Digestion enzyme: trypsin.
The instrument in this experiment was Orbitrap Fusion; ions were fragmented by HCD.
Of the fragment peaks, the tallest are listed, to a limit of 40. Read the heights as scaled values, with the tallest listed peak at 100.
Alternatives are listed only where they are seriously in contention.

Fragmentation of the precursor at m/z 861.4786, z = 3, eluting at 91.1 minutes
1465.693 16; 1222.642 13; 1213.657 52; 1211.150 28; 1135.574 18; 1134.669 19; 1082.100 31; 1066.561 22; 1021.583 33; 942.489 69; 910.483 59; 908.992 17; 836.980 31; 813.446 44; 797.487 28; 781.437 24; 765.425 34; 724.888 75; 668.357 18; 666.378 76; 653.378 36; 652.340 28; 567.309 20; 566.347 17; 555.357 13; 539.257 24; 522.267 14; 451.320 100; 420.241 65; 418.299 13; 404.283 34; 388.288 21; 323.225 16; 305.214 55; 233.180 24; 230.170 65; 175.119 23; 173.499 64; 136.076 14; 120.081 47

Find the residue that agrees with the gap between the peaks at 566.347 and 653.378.
The gap comes to 87.031. The residue that fits is serine (S), residue mass 87.032.

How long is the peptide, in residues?
Peptide length = 18 residues.

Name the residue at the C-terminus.
Lysine, i.e. K.

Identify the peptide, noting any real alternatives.
(tmtpro)-DFTLEPLRGDLPSALSDK(tmtpro)
Assignment confidence: 0.99
Alternatives: none in contention

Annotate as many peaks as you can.
mz,ion
120.08,immonium F
305.21,tag ion
420.24,b1
451.32,y1
566.35,y2
567.31,b2
653.38,y3
668.36,b3
724.89,b10^2
781.44,b4
836.98,y13^2
908.99,b14^2
910.48,b5
1021.58,y7
1066.56,b17^2
1082.10,y17^2
1134.67,y8

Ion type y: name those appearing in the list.
y1, y2, y3, y7, y8, y13 and y17.

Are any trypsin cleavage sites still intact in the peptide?
Cleavage did not occur after R8; the total is 1.